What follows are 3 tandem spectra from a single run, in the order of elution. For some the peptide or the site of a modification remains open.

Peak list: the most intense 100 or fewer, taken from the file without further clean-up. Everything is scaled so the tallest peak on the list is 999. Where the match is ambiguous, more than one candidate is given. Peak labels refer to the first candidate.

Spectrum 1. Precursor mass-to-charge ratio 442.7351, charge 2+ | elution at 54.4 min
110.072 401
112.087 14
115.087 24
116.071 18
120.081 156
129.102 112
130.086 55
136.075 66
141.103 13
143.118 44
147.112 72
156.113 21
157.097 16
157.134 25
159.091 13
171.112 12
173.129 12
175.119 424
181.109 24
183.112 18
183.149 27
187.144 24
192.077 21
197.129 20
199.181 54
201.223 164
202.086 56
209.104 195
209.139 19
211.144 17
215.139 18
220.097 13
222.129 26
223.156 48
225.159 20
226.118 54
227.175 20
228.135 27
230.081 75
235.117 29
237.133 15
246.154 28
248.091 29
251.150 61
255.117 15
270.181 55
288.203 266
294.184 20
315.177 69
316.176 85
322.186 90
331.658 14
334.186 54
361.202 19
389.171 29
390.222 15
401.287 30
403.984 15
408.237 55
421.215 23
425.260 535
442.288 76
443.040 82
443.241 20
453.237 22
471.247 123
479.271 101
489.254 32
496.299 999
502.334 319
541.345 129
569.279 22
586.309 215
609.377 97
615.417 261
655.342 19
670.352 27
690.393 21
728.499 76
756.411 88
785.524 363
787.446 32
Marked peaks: none
Proposed sequence: no peptide assigned
A peptide near this m/z would explain some peaks: VGLITILR/2 at m/z 442.80, with 157.097: b2; 175.119: y1; 270.181: b3; 288.203: y2; 401.287: y3; 502.334: y4; 615.417: y5; 728.499: y6; 785.524: y7

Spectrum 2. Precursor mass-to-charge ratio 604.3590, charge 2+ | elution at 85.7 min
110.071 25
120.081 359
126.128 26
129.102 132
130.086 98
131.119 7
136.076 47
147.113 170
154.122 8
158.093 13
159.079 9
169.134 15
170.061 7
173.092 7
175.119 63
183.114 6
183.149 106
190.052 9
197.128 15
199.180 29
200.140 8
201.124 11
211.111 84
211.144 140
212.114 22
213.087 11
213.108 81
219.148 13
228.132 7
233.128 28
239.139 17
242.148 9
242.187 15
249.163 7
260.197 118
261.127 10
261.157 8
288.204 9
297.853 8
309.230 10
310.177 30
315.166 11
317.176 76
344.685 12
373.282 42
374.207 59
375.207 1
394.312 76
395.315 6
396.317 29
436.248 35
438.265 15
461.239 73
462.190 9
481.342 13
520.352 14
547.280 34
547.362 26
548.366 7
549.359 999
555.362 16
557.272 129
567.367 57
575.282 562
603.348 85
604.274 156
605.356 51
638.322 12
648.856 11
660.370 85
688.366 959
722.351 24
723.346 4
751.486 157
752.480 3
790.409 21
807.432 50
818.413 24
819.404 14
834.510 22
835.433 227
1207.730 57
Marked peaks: none
Proposed sequence: no reliable match

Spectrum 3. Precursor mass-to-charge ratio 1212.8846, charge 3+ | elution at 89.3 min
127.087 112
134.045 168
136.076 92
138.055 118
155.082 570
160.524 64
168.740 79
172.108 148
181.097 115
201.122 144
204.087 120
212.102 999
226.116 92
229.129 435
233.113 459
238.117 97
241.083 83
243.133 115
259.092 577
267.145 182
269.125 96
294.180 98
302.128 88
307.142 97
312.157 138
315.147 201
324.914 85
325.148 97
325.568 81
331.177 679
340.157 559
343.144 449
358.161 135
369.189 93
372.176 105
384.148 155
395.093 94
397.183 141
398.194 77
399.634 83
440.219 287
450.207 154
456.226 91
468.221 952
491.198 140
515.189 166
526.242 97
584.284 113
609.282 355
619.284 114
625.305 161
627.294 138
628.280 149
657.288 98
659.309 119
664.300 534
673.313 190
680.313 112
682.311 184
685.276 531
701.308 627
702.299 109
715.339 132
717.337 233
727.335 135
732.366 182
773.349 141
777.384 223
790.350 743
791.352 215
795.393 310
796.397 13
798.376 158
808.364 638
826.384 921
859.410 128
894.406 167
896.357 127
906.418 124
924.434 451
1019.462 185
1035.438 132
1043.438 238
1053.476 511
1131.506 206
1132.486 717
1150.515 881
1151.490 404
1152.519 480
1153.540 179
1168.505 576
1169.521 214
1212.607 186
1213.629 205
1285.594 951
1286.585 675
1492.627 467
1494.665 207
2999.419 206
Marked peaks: none
Proposed sequence: unassigned

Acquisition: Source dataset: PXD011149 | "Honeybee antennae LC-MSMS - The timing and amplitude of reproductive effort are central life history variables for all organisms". This sample is of Apis mellifera origin. The sample was digested using trypsin. The instrument used was Q Exactive.